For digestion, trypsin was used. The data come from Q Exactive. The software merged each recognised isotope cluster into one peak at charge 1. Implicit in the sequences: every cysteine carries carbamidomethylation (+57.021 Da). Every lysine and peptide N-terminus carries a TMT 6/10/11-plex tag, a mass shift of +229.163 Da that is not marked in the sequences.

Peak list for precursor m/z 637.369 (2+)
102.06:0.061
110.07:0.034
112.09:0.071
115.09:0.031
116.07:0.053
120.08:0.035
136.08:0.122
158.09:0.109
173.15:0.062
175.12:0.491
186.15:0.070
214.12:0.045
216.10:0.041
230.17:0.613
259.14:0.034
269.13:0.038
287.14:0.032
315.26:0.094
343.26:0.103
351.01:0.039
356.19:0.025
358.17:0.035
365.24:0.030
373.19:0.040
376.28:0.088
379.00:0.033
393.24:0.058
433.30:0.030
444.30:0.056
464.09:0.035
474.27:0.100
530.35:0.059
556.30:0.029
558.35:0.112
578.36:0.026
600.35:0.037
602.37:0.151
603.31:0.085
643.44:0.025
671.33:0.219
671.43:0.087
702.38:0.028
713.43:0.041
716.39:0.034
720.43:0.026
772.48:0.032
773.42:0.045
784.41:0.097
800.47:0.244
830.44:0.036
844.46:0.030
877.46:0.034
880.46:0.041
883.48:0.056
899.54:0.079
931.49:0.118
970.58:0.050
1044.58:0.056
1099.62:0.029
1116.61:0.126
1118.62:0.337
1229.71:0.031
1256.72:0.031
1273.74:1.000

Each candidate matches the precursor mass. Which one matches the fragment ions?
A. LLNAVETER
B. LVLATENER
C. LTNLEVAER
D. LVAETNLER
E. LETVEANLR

Result: C, LTNLEVAER.

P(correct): 0.99
Interpreted peaks:
102.06  immonium E
112.09  immonium R-NH3
158.09  y1-NH3
175.12  y1
230.17  whole tag
287.14  y2-NH3
315.26  a1
343.26  b1
358.17  y3-NH3
444.30  b2
474.27  y4
530.35  a3
558.35  b3
603.31  y5
643.44  a4
671.43  b4
716.39  y6
772.48  a5
800.47  b5
830.44  y7
899.54  b6
931.49  y8
970.58  b7
1099.62  b8
1273.74  prec